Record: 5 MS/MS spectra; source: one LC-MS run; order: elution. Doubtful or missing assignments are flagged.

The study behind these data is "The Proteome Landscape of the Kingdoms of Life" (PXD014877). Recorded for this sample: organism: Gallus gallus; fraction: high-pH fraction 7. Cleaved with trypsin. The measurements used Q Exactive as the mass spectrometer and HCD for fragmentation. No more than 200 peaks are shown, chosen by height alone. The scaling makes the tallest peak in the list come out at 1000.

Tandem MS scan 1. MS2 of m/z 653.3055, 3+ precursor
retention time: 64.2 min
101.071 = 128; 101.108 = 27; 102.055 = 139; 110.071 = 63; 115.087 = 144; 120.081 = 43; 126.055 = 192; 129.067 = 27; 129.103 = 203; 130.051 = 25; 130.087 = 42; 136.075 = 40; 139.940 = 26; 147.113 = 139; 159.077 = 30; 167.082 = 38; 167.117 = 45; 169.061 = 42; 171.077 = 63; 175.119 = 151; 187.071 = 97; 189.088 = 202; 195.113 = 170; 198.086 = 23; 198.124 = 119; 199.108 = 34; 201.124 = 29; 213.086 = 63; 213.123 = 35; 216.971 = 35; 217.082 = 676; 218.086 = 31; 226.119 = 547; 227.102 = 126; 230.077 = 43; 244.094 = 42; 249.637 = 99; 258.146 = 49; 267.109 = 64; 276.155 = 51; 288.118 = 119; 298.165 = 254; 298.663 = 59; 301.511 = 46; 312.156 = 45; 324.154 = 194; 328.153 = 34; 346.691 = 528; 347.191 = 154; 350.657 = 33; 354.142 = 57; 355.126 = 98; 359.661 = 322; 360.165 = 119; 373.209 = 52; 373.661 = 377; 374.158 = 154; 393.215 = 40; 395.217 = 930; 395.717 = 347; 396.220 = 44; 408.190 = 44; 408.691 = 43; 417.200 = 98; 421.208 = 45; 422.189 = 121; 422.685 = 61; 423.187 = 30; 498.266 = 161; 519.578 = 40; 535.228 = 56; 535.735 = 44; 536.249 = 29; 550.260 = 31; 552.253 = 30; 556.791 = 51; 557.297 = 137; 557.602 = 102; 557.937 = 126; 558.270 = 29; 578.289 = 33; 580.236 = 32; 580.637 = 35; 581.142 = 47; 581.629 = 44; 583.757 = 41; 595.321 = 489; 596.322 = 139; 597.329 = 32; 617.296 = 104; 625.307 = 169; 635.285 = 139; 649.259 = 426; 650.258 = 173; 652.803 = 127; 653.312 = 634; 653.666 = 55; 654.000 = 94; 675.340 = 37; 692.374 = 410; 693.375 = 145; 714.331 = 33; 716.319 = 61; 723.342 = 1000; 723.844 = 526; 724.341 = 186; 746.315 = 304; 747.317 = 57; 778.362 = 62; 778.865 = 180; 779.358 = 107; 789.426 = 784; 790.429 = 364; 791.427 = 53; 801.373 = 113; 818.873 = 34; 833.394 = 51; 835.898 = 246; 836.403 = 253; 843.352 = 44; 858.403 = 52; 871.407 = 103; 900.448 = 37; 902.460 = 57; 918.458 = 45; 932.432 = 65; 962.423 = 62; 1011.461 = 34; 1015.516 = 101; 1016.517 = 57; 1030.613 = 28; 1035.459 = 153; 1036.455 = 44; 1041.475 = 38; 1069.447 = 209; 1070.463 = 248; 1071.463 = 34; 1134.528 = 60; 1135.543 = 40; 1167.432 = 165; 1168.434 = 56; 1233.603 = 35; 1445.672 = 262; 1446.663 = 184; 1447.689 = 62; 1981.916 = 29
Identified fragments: 147.11 (y1), 276.16 (y2), 833.39 (y6), 417.20 (y6 2+), 1035.46 (y8), 1134.53 (y9), 1233.60 (y10), 617.30 (y10 2+), 1445.67 (y12), 723.34 (y12 2+), 835.90 (y14 2+), 557.60 (y14 3+), 871.41 (y15 2+), 217.08 (b2), 288.12 (b3), 129.10 (y1-H2O), 130.09 (y1-NH3), 258.15 (y2-H2O), 714.33 (y12-H2O 2+), 778.36 (y13-H2O 2+), 778.87 (y13-NH3 2+), 189.09 (a2), 312.16 (internal PDV), 101.07 (Q immonium), 101.11 (K immonium), 102.06 (E immonium), 218.09 (b2 isotope), 557.94 (y14 3+ isotope), 558.27 (y14 3+ 2nd isotope), 723.84 (y12 2+ isotope), 724.34 (y12 2+ 2nd isotope), 836.40 (y14 2+ isotope), 1036.46 (y8 isotope), 1446.66 (y12 isotope)
Peptide call: TDAPQPDVVSDE(+14.02)REEEK (0.25) / TDAPQPDVVSDERE(+14.02)EEK (0.25) / TDAPQPDVVSDEREE(+14.02)EK (0.25) / TDAPQPDVVSDER(+14.02)EEEK (0.15)

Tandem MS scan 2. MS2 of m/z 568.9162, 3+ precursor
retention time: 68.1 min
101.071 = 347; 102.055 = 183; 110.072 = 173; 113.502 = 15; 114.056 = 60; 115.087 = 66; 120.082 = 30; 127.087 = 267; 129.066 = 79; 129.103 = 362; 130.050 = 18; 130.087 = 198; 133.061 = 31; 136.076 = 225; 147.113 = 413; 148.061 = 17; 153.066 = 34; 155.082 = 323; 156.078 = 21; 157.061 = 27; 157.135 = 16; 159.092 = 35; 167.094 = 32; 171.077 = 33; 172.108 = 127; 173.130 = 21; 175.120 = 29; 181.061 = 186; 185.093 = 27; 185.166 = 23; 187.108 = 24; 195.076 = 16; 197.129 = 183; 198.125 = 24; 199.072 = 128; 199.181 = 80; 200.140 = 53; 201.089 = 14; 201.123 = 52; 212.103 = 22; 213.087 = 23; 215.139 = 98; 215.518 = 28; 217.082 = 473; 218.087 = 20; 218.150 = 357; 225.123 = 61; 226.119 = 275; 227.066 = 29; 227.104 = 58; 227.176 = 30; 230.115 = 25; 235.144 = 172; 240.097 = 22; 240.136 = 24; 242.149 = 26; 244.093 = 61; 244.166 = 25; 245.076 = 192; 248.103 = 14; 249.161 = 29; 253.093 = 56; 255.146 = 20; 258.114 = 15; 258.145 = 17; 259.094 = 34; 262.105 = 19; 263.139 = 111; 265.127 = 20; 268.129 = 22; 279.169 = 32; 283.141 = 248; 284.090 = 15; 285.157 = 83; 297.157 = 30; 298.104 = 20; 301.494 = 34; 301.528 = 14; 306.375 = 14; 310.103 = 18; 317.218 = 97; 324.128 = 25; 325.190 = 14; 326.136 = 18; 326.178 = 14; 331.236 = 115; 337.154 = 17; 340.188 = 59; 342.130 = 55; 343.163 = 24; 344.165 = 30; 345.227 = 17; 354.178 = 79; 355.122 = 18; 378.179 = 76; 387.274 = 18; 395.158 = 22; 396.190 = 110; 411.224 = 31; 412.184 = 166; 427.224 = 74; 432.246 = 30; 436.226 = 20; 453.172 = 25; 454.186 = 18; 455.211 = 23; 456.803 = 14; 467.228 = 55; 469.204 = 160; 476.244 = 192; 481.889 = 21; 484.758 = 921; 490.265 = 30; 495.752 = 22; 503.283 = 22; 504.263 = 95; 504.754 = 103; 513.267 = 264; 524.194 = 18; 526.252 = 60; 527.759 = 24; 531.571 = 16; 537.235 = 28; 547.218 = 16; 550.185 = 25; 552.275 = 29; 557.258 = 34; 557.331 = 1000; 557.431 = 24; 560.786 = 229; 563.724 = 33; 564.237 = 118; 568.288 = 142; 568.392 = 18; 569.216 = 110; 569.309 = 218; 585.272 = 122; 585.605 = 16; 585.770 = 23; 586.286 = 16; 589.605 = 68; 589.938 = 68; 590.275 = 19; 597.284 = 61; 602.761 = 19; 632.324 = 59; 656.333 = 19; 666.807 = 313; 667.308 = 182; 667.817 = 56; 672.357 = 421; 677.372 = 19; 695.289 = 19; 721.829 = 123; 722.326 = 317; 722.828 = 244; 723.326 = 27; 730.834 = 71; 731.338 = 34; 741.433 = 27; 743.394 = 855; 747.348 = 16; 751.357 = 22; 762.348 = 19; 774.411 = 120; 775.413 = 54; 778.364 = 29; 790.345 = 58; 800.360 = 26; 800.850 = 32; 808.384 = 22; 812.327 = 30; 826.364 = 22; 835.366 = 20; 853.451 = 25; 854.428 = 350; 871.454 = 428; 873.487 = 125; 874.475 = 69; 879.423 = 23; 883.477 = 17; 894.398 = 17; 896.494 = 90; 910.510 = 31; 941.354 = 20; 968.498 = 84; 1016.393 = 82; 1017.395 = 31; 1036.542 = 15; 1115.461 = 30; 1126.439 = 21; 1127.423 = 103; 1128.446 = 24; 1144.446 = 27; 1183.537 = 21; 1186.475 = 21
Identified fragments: 147.11 (y1), 218.15 (y2), 317.22 (y3), 432.25 (y4), 503.28 (y5), 632.32 (y6), 747.35 (y7), 527.76 (y9 2+), 585.27 (y10 2+), 666.81 (y11 2+), 730.83 (y12 2+), 245.08 (b2), 129.10 (y1-H2O), 130.09 (y1-NH3), 200.14 (y2-H2O), 201.12 (y2-NH3), 721.83 (y12-H2O 2+), 722.33 (y12-NH3 2+), 227.07 (b2-H2O), 355.12 (b3-H2O), 941.35 (b7-NH3), 217.08 (a2), 101.07 (Q immonium), 102.06 (E immonium), 110.07 (H immonium), 136.08 (Y immonium), 218.09 (a2 isotope), 585.77 (y10 2+ isotope), 667.31 (y11 2+ isotope), 722.83 (y12-NH3 2+ isotope), 723.33 (y12-NH3 2+ 2nd isotope), 731.34 (y12 2+ isotope)
Peptide call: DEQYDH(+57.02)LDEADVAK (0.60) / DEQYD(+57.02)HLDEADVAK (0.05) / DEQYDHLD(+57.02)EADVAK (0.05) / something else (0.30)

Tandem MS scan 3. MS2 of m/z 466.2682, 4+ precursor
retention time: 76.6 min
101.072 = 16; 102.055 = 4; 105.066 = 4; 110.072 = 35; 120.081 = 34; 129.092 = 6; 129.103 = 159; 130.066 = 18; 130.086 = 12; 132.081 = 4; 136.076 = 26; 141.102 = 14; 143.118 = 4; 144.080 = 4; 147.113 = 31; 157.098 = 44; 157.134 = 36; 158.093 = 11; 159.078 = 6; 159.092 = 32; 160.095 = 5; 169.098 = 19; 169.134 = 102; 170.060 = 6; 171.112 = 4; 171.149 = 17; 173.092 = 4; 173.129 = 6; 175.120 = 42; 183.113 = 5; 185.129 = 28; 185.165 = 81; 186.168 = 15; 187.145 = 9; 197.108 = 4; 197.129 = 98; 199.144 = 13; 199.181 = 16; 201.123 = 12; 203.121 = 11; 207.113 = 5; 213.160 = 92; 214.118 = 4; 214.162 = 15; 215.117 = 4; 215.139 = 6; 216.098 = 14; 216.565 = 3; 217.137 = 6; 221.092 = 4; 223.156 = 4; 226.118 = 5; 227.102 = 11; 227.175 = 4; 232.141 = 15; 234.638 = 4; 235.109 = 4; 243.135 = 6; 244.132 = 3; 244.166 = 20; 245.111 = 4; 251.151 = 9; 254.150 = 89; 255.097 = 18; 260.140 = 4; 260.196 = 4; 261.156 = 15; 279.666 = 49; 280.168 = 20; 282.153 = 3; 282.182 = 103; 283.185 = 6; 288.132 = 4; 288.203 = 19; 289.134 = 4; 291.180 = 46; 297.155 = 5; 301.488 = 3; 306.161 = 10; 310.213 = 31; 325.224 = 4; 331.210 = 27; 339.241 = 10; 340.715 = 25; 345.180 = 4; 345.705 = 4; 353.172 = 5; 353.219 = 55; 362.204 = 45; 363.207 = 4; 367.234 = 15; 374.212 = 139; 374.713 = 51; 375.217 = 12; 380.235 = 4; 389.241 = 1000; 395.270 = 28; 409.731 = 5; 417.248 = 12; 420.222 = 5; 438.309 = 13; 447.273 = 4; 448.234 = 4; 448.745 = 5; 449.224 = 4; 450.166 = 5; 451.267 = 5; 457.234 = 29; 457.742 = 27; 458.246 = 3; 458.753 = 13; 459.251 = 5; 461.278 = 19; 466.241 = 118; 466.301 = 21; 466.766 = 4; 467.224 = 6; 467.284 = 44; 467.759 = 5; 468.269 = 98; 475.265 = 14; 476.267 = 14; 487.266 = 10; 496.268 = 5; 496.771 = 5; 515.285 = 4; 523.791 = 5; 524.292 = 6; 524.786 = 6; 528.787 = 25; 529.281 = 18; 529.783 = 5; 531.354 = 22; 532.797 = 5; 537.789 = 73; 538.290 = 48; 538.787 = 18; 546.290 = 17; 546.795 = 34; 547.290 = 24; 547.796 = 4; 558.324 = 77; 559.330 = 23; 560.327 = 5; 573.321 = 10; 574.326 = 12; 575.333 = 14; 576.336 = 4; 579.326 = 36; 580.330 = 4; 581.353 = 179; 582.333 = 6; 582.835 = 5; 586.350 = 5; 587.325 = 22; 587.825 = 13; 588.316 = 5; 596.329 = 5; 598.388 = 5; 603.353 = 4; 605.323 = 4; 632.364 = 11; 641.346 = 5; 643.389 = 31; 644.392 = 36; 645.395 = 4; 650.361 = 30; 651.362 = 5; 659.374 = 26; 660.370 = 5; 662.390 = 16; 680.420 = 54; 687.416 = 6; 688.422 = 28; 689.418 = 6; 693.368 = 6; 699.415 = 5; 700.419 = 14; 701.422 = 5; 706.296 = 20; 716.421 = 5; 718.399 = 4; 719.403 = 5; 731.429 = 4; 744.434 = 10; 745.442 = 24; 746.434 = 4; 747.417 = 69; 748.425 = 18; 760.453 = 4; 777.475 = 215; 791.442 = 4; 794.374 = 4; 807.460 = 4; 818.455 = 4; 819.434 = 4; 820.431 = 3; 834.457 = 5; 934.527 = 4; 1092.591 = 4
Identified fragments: 147.11 (y1), 261.16 (y2), 362.20 (y3), 558.32 (y5), 279.67 (y5 2+), 746.43 (y13 2+), 243.14 (b2), 693.37 (b5), 496.27 (b8 2+), 1092.59 (b9), 546.80 (b9 2+), 596.33 (b10 2+), 129.10 (y1-H2O), 130.09 (y1-NH3), 244.13 (y2-NH3), 345.18 (y3-NH3), 173.09 (y3-NH3 2+), 458.75 (b7-H2O 2+), 487.27 (b8-H2O 2+), 537.79 (b9-H2O 2+), 587.33 (b10-H2O 2+), 102.06 (a1), 215.14 (a2), 101.07 (Q immonium), 110.07 (H immonium), 280.17 (y5 2+ isotope), 363.21 (y3 isotope), 459.25 (b7-H2O 2+ isotope), 496.77 (b8 2+ isotope), 538.29 (b9-H2O 2+ isotope), 538.79 (b9-H2O 2+ 2nd isotope), 559.33 (y5 isotope), 587.83 (b10-H2O 2+ isotope)
Peptide call: ELQK(+57.02)HIQGTVLPVTNK (0.20) / ELQKH(+57.02)IQGTVLPVTNK (0.10) / (+57.02)-ELQKHIQGTVLPVTNK (0.05) / something else (0.65)

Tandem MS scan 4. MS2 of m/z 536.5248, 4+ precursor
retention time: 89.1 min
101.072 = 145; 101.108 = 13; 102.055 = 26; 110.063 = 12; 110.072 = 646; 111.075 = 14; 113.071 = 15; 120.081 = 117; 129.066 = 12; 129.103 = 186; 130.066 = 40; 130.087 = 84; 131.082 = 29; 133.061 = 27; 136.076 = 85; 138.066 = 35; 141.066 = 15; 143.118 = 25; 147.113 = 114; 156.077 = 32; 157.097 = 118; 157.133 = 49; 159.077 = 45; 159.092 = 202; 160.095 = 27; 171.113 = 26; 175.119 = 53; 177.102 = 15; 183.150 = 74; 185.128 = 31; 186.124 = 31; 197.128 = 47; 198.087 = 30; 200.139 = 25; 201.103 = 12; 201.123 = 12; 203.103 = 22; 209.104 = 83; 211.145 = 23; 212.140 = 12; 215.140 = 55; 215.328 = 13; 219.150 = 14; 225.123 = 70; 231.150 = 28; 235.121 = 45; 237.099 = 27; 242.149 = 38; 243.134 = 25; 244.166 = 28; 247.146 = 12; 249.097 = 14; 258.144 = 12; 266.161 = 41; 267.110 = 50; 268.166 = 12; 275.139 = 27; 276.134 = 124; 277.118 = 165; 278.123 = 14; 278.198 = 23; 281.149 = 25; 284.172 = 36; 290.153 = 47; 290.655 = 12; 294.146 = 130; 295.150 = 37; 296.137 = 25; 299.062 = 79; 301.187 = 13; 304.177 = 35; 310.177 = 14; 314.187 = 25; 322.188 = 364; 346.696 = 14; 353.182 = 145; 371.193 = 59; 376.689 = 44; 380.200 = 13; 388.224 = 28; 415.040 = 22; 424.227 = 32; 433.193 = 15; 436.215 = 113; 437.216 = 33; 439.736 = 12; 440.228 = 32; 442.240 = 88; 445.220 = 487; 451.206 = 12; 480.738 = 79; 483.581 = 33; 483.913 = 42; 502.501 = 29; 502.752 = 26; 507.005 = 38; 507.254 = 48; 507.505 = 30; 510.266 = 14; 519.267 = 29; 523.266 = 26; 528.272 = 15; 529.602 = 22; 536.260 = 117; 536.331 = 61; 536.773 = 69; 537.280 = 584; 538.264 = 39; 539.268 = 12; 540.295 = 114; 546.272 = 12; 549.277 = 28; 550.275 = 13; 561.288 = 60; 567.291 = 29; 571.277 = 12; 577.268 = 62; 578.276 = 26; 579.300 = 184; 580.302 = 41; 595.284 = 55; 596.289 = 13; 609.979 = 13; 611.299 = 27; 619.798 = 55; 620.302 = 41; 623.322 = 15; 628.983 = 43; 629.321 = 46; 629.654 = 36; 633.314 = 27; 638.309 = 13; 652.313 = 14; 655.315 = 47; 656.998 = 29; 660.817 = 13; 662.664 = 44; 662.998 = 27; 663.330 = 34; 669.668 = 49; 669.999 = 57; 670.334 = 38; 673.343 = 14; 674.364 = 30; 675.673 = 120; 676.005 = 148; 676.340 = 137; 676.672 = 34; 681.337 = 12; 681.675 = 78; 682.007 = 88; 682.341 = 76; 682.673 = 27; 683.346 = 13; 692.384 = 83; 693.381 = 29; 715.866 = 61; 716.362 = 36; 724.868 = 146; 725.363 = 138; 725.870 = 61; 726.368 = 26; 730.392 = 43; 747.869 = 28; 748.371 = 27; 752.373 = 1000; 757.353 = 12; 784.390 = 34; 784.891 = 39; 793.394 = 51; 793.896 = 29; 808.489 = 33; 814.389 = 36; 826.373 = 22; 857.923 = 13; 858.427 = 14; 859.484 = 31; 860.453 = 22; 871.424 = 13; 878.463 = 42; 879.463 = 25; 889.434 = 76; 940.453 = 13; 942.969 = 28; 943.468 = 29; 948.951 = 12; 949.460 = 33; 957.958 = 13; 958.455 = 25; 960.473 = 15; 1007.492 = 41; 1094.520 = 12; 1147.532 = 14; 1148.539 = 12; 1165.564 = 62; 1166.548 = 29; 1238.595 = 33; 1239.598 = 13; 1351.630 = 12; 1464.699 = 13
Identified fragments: 147.11 (y1), 284.17 (y2), 442.24 (y4), 579.30 (y5), 290.15 (y5 2+), 692.38 (y6), 346.70 (y6 2+), 878.46 (y7), 439.74 (y7 2+), 1238.60 (y11), 619.80 (y11 2+), 724.87 (y13 2+), 483.58 (y13 3+), 793.39 (y14 2+), 857.92 (y15 2+), 609.98 (y16 3+), 942.97 (y17 2+), 628.98 (y17 3+), 662.66 (y18 3+), 681.68 (y19 3+), 157.10 (b2), 258.14 (b3), 130.09 (y1-NH3), 266.16 (y2-H2O), 424.23 (y4-H2O), 561.29 (y5-H2O), 281.15 (y5-H2O 2+), 860.45 (y7-H2O), 715.87 (y13-H2O 2+), 784.39 (y14-H2O 2+), 784.89 (y14-NH3 2+), 129.10 (a2), 268.17 (internal PIG), 278.12 (internal HSA-H2O), 296.14 (internal HSA), 433.19 (internal HSAH), 437.22 (internal GLEH), 101.11 (K immonium), 102.06 (E immonium), 110.07 (H immonium), 159.09 (W immonium), 111.08 (H immonium isotope), 160.10 (W immonium isotope), 290.66 (y5 2+ isotope), 483.91 (y13 3+ isotope), 580.30 (y5 isotope), 620.30 (y11 2+ isotope), 629.32 (y17 3+ isotope), 629.65 (y17 3+ 2nd isotope), 663.00 (y18 3+ isotope), 663.33 (y18 3+ 2nd isotope), 682.01 (y19 3+ isotope), 682.34 (y19 3+ 2nd isotope), 682.67 (y19 3+ 3rd isotope), 716.36 (y13-H2O 2+ isotope), 793.90 (y14 2+ isotope), 858.43 (y15 2+ isotope), 879.46 (y7 isotope), 943.47 (y17 2+ isotope), 1239.60 (y11 isotope)
Peptide call: VGTGLEHPIGSSEWLHSAHK picked at isotope +1 (0.99)

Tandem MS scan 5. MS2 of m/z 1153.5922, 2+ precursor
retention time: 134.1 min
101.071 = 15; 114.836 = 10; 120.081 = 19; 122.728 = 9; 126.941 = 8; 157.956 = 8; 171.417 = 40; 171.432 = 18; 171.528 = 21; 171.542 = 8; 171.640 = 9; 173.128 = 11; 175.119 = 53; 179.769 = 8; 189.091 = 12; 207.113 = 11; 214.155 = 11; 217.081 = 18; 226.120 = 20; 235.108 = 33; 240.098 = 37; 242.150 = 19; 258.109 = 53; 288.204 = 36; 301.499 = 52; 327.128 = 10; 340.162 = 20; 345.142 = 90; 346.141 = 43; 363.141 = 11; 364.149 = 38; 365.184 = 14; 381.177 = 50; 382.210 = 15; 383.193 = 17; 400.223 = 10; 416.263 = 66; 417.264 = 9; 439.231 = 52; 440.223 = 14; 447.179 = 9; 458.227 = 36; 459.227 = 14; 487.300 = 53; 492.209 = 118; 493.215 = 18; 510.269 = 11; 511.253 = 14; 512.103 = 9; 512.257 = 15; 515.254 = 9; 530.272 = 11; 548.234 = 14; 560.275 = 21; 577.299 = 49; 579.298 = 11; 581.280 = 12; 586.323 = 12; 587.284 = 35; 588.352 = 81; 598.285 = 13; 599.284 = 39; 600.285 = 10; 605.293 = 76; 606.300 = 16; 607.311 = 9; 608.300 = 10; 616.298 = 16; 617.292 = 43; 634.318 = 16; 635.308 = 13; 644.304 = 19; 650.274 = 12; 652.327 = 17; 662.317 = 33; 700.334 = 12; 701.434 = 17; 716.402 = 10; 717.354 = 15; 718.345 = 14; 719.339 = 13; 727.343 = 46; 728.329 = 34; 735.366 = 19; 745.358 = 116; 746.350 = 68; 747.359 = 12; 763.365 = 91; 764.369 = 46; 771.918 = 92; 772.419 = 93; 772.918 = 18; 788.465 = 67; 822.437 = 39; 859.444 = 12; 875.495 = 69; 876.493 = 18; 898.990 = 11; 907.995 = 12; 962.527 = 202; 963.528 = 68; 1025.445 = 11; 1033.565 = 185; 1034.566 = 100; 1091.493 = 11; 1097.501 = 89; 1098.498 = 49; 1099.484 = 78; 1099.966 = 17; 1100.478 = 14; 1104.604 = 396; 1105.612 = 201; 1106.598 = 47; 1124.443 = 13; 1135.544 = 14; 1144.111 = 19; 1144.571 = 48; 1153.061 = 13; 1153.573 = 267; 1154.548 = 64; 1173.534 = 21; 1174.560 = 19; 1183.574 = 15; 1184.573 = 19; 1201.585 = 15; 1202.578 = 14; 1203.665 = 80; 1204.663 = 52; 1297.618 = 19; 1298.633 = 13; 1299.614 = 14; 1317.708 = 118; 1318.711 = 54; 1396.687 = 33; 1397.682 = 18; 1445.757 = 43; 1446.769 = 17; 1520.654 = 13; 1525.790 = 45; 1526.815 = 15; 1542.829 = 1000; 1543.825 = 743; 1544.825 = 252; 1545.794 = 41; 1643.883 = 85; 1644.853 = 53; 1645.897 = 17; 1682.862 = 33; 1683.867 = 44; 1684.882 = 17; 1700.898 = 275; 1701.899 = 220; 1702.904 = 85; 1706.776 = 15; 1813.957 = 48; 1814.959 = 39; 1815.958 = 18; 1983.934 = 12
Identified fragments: 175.12 (y1), 288.20 (y2), 416.26 (y3), 487.30 (y4), 588.35 (y5), 701.43 (y6), 788.47 (y7), 875.50 (y8), 962.53 (y9), 1033.57 (y10), 1104.60 (y11), 1203.67 (y12), 1317.71 (y13), 1445.76 (y14), 1542.83 (y15), 771.92 (y15 2+), 1643.88 (y16), 822.44 (y16 2+), 1700.90 (y17), 235.11 (b2), 364.15 (b3), 492.21 (b4), 605.29 (b5), 662.32 (b6), 763.37 (b7), 1201.59 (b11), 1525.79 (y15-NH3), 1683.87 (y17-NH3), 898.99 (y18-NH3 2+), 346.14 (b3-H2O), 587.28 (b5-H2O), 644.30 (b6-H2O), 745.36 (b7-H2O), 1183.57 (b11-H2O), 1184.57 (b11-NH3), 207.11 (a2), 577.30 (a5), 634.32 (a6), 735.37 (a7), 1144.57 (precursor-NH3 2+), 214.16 (internal QL-CO), 217.08 (internal SE), 226.12 (internal PQ), 240.10 (internal EQ-H2O), 242.15 (internal QL), 258.11 (internal EQ), 327.13 (internal SEQ-H2O), 340.16 (internal PQN), 345.14 (internal SEQ), 439.23 (internal PQNV), 458.23 (internal SEQL), 510.27 (internal PQNVA), 101.07 (Q immonium), 120.08 (F immonium), 417.26 (y3 isotope), 459.23 (internal SEQL isotope), 493.22 (b4 isotope), 606.30 (b5 isotope), 764.37 (b7 isotope), 772.42 (y15 2+ isotope), 772.92 (y15 2+ 2nd isotope), 876.49 (y8 isotope), 963.53 (y9 isotope), 1034.57 (y10 isotope), 1105.61 (y11 isotope), 1204.66 (y12 isotope), 1318.71 (y13 isotope), 1446.77 (y14 isotope), 1543.83 (y15 isotope), 1544.83 (y15 2nd isotope), 1684.88 (y17-NH3 isotope), 1701.90 (y17 isotope), 1702.90 (y17 2nd isotope)
Peptide call: FSEQLGTPQNVAASSSLTAQLR picked at isotope +1 (0.99)